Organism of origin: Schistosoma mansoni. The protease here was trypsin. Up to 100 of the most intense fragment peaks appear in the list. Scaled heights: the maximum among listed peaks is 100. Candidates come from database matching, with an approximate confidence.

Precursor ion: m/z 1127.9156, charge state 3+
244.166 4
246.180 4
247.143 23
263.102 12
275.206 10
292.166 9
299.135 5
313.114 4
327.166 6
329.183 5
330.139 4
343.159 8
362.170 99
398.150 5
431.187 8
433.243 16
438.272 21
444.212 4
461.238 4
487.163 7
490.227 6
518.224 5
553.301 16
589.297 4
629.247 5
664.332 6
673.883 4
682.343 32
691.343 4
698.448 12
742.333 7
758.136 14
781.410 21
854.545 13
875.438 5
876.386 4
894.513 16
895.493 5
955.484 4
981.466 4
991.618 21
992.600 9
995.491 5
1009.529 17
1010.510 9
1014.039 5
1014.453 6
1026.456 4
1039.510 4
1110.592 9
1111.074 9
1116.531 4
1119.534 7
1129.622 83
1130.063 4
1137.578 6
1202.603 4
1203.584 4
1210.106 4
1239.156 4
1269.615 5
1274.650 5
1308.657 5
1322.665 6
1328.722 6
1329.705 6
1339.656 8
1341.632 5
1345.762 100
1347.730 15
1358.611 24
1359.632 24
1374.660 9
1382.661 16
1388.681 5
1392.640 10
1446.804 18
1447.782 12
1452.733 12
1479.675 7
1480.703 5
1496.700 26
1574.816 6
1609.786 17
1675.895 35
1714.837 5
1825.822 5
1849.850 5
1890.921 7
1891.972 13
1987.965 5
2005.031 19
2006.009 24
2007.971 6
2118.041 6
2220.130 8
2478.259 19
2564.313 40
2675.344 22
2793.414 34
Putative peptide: VFDVQTQSGTVTINSETQTPQEHRPIIEVK 99%
Chemical formula: C146H237N41O51; Calculated monoisotopic mass: 3380.7212 Da; Share of listed intensity explained: 46%; Backbone bonds with an ion: 16 of 29; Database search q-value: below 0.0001; Protein match: SH3_10 domain-containing protein (A0A5K4F489); Measured neutral mass: 3380.725 Da; Order not shown by the fragments: V1-F2, T6-Q7, G9-V11, T12-I13, S15-E16, T17-Q18, P20-E22, P25-E28, V29-K30
Ion assignments: y2 (246.180), y6 (698.448), y7 (854.545), y8 (991.618), y11 (1345.762), y12 (1446.804), y14 (1675.895), y16 (1891.972), y17 (2006.009), y19 (2220.130), y19 2+ (1110.592), y22 2+ (1239.156), y23 (2564.313), y25 (2793.414), b2 (247.143), b3 (362.170), b4 (461.238), b5 (589.297), y11-NH3 (1328.722), y24-NH3 (2675.344), y26-NH3 2+ (1452.733), b25-NH3 2+ (1382.661), b29-NH3 2+ (1609.786), a4 (433.243), internal FD (263.102), internal QTP (327.166), internal VQT (329.183), internal DVQ (343.159), internal FDVQ (490.227)